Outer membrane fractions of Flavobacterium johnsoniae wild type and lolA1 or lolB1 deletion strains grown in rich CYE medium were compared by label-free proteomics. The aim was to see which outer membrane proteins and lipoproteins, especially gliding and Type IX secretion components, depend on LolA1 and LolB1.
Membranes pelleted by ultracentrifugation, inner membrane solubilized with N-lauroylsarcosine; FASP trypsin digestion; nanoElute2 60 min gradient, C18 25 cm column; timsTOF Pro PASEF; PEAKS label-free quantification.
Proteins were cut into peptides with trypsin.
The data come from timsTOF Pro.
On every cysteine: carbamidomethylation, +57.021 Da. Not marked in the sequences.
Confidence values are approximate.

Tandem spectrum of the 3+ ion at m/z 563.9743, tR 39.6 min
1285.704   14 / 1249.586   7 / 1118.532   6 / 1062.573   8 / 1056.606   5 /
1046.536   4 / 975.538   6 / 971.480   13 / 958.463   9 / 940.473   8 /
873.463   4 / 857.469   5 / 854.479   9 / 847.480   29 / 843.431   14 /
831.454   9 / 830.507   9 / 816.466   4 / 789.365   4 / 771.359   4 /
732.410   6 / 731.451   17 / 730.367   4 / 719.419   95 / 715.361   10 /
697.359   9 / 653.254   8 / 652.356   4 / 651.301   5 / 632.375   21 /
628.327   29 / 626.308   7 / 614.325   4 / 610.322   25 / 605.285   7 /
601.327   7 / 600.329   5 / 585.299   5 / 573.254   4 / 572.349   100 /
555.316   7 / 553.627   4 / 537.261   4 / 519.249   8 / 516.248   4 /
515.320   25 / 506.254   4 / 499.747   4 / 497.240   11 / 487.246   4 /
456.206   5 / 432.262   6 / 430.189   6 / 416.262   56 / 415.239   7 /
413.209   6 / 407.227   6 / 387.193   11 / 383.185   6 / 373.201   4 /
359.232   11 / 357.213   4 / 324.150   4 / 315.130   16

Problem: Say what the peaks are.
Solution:
y4: 416.262
y5: 515.320
y6: 572.349
y7: 719.419
y8: 847.480
y9: 975.538
y10: 1062.573
y12^2: 652.356
b4: 387.193
b6: 628.327
b7: 715.361
b8: 843.431
b9: 971.480
b10: 1118.532
y6-NH3: 555.316
y12-H2O: 1285.704
b5-H2O: 497.240
b6-H2O: 610.322
b7-H2O: 697.359
internal GEQ: 315.130

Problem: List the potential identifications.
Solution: TVGEQLSQQFGVGLAR - near certain, 99%

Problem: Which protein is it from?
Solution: DNA-directed RNA polymerase subunit beta (rpoB, A5FIJ3), residues 415 to 430.

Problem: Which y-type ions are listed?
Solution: y4, y5, y6, y7, y8, y9, y10 and y12.